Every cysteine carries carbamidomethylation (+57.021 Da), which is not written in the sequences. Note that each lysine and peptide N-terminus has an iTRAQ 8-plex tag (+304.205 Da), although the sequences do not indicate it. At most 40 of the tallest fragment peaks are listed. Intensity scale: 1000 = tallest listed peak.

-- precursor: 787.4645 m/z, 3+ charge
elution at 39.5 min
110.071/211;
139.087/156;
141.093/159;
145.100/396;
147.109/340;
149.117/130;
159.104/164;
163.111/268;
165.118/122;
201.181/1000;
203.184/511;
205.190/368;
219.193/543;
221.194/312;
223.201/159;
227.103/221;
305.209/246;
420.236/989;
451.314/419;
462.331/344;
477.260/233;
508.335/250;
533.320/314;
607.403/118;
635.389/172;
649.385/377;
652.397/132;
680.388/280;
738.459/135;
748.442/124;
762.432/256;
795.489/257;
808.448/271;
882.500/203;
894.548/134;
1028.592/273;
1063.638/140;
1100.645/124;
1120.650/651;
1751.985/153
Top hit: no confident match
Observed mass: 2359.372 Da

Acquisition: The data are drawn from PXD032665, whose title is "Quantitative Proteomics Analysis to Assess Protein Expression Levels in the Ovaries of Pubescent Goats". The specimen is from Capra hircus. Experimental condition: strain: Anhui white goat; material: ovary; itraq mix: prepubertal and pubertal ovaries. Protein cleavage by trypsin. Acquisition instrument: Q Exactive HF.